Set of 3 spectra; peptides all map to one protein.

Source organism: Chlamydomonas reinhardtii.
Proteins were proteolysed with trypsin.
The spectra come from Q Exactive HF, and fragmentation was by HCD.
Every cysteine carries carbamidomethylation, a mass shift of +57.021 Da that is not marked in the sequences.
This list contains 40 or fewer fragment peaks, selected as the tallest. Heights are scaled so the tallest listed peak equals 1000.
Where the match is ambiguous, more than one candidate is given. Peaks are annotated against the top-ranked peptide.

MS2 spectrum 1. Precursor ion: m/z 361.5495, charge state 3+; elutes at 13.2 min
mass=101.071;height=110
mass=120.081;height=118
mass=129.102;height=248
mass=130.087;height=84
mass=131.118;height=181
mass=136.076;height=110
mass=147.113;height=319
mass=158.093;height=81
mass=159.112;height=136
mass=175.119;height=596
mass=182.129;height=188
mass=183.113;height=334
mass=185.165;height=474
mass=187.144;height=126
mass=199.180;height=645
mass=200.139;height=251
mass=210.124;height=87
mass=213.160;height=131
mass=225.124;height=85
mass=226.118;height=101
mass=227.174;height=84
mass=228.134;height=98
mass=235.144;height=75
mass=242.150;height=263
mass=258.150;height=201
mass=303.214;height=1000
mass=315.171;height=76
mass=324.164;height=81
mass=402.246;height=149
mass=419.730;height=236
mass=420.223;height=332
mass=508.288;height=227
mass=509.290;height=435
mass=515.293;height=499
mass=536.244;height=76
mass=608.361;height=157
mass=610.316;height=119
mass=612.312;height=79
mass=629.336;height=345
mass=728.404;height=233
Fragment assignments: y_1 (175.12) | y_2 (303.21) | y_4 (515.29) | y_4^2 (258.15) | y_5 (629.34) | y_5^2 (315.17) | y_6 (728.40) | b_2 (227.17) | y_1-NH3 (158.09) | y_5-NH3 (612.31) | y_7-H2O^2 (419.73) | y_7-NH3^2 (420.22) | a_2 (199.18) | QV-CO internal (200.14) | QV internal (228.13) | LQ internal (242.15) | immonium Q (101.07)
First choice: LLQVNPDKR, probability 0.99

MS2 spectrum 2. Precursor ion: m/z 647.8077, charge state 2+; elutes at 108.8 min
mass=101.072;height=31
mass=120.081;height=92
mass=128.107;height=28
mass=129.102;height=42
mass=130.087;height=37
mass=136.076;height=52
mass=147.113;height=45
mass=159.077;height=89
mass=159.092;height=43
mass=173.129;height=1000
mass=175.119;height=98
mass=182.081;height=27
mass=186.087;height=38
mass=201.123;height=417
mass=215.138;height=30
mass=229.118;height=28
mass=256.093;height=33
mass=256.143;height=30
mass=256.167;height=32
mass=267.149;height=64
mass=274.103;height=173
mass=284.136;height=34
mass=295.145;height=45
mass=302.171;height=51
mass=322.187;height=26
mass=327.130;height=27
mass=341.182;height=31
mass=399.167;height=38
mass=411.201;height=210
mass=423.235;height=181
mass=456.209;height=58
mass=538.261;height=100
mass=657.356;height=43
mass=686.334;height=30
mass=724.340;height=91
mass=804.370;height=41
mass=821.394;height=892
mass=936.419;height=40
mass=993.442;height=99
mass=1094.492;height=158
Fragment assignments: y_1 (175.12) | y_2 (322.19) | y_3 (423.24) | y_4 (538.26) | y_5 (724.34) | y_6 (821.39) | y_6^2 (411.20) | y_7 (936.42) | y_8 (993.44) | y_9 (1094.49) | b_2 (201.12) | b_3 (302.17) | y_6-NH3 (804.37) | b_4-H2O (341.18) | b_5-H2O (456.21) | a_2 (173.13) | TG internal (159.08) | LT internal (215.14) | TGD-H2O internal (256.09) | TGD internal (274.10) | DPW internal (399.17) | immonium F (120.08) | immonium W (159.09)
First choice: SLTGDPWDTFR, probability 0.99

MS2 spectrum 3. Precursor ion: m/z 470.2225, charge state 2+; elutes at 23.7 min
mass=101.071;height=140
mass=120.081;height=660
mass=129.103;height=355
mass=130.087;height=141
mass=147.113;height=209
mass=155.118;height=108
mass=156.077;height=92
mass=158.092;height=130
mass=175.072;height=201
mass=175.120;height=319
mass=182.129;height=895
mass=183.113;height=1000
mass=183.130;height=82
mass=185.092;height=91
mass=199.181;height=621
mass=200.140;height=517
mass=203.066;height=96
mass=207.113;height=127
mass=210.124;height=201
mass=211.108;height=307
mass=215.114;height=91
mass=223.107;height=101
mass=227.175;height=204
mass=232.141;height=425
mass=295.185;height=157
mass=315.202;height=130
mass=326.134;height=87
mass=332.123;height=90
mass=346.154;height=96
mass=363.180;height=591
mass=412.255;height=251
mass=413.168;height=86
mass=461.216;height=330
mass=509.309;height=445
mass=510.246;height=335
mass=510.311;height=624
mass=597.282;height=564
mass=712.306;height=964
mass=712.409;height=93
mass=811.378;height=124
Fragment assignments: y_1 (175.12) | y_2 (232.14) | y_3 (363.18) | y_4 (510.25) | y_5 (597.28) | y_6 (712.31) | y_7 (811.38) | y_1-NH3 (158.09) | y_2-NH3 (215.11) | y_3-NH3 (346.15) | b_2-H2O (210.12) | b_2-NH3 (211.11) | b_3-NH3 (326.13) | b_4-NH3 (413.17) | a_1 (101.07) | a_2 (200.14) | prec-H2O^2 (461.22) | DS-CO internal (175.07) | DS internal (203.07) | immonium F (120.08)
First choice: QVDSFMGR, probability 0.99

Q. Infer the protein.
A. cGMP-dependent protein kinase (CPKG1, Q695H0).

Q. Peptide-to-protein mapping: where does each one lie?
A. QVDSFMGR (528-535), SLTGDPWDTFR (902-912), LLQVNPDKR (936-944).

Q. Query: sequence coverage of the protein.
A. Coverage 3% (28/1027 residues).